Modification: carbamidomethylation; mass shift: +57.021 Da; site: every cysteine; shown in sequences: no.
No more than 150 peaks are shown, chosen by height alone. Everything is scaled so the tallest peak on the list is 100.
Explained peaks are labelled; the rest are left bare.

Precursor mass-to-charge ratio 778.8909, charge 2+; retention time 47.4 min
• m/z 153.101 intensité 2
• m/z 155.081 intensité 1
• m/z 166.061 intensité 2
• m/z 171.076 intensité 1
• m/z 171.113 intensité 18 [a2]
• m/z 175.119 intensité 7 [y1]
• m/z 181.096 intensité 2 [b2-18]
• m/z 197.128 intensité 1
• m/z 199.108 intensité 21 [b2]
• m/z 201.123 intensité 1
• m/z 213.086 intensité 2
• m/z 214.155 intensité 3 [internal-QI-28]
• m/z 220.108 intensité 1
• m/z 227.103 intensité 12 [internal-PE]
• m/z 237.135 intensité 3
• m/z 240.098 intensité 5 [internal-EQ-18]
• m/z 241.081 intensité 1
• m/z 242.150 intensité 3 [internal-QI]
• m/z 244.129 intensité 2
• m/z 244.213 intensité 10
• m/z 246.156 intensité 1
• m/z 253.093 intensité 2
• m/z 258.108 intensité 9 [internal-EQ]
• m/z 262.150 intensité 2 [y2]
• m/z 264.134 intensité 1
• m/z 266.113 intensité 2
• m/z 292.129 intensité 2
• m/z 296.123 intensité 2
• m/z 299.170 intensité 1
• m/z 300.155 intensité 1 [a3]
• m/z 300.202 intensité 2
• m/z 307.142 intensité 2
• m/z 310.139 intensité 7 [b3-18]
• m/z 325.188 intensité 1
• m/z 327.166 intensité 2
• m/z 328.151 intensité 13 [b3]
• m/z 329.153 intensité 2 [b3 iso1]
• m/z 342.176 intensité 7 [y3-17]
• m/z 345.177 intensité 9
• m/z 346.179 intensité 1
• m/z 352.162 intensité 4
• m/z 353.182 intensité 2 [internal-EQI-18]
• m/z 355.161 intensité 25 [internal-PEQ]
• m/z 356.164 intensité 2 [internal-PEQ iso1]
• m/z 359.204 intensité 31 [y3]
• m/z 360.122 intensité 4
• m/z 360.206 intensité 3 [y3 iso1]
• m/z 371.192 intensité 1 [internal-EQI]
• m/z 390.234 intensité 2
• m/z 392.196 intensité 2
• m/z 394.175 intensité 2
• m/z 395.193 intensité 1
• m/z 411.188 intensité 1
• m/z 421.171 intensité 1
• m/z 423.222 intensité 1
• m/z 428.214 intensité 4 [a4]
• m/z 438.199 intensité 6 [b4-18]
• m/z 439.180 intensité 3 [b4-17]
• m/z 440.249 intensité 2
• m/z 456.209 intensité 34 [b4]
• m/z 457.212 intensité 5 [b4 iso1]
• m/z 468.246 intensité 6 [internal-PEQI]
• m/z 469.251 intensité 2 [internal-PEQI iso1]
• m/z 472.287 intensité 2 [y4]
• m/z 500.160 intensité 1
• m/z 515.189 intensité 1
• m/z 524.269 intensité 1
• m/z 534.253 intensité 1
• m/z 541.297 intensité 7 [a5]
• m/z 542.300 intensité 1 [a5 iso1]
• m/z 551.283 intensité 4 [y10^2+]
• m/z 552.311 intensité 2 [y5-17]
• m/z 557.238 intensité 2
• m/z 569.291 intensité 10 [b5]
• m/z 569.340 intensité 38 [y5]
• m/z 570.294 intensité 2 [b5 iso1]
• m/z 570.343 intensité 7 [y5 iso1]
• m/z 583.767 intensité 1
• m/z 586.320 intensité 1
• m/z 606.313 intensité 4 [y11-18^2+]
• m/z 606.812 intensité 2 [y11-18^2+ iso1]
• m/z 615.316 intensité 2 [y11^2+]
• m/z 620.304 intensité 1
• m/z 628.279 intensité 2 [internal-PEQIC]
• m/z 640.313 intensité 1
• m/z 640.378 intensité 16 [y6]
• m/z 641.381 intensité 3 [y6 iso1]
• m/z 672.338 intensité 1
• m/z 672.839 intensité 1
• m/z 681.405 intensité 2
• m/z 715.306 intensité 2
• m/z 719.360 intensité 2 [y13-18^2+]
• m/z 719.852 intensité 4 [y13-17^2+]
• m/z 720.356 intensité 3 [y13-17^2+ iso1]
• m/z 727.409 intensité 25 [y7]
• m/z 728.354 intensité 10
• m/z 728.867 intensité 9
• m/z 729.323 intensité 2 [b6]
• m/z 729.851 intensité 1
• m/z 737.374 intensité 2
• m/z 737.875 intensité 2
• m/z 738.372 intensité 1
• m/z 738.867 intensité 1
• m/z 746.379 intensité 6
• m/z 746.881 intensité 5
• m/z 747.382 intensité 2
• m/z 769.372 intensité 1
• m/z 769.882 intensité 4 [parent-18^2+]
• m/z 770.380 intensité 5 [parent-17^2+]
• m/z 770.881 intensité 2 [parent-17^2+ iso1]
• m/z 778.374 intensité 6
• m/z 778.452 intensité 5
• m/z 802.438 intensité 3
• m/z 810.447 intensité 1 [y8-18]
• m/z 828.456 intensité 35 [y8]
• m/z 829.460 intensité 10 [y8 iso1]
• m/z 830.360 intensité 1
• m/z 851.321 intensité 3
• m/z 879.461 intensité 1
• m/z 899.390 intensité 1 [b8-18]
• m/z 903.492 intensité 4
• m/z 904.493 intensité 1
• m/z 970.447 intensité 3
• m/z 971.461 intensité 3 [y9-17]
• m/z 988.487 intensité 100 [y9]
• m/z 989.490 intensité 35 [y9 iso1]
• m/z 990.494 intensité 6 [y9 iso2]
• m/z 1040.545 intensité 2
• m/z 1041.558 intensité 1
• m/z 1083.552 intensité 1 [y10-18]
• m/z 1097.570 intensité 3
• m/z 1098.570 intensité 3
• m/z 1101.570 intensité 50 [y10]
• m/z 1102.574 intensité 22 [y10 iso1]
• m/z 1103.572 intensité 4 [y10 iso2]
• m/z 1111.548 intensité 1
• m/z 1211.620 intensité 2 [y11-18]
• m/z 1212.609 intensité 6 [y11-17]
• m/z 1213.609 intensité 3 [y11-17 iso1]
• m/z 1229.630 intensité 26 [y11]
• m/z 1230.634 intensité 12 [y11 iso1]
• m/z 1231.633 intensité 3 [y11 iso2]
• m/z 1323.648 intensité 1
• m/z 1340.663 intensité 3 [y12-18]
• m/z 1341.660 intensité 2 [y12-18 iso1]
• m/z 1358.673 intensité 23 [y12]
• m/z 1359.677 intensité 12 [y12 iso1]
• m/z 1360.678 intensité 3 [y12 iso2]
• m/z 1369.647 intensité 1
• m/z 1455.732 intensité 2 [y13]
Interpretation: TPEQICTSAPLPSR
Match probability: 99%
Other contenders: n/a
Molecular formula: C65H109N19O23S
Cleavages seen: 13 of 13
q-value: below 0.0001
Precursor neutral mass: 1555.767 Da
Order not shown by the fragments: none

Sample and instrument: organism=Entamoeba histolytica HM-1:IMSS. Sample details: strain: HM-1:IMSS; material: trophozoites; genotype: HA-EhRacM overexpression; treatment: DSP crosslinking; medium: BIS medium; extract: anti-HA co-immunoprecipitation eluate. Cleaved with trypsin. Acquisition was done on Orbitrap Fusion Lumos.